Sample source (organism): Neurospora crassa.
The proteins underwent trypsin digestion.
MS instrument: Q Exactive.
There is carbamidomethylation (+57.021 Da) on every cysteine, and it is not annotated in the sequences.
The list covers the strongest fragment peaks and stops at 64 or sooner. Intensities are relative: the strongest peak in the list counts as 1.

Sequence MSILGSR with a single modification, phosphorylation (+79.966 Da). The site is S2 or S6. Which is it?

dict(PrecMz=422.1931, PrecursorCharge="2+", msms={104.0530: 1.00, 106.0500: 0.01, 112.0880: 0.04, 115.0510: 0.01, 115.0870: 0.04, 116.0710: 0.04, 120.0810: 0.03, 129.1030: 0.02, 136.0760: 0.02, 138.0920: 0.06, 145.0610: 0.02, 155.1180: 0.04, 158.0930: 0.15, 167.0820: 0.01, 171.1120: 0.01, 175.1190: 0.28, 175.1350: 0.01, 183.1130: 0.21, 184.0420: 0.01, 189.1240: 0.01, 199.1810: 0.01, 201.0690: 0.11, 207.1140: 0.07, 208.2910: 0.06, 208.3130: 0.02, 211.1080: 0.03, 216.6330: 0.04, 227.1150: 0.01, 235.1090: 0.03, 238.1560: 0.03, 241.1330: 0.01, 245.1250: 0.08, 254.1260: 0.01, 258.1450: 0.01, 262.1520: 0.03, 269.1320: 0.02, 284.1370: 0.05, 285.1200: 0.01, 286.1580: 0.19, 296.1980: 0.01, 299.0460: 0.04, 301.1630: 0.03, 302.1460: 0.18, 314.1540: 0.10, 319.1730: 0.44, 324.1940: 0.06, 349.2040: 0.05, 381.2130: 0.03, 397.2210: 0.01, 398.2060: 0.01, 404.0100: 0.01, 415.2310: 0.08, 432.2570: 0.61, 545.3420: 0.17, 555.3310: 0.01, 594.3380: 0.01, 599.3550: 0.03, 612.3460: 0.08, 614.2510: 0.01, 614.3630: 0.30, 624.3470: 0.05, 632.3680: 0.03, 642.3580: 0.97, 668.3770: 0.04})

S2 bears the modification, and the peptide is MS(+79.97)ILGSR. Localization to S2 is in line with y_3 at 319.1730, y_4 at 432.2570 and y_5 at 545.3420; localization to S6 is not.

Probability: 99%
Annotated peaks: 104.0530: immonium M | 112.0880: immonium R-NH3 | 145.0610: int(GS) | 158.0930: y_1-NH3 | 171.1120: int(LG) | 175.1190: y_1 | 201.0690: b_2-H3PO4 | 216.6330: y_4++ | 245.1250: y_2-NH3 | 258.1450: int(LGS) | 262.1520: y_2 | 299.0460: b_2 | 301.1630: y_3-H2O | 302.1460: y_3-NH3 | 314.1540: b_3-H3PO4 | 319.1730: y_3 | 415.2310: y_4-NH3 | 432.2570: y_4 | 545.3420: y_5 | 614.3630: y_6-H3PO4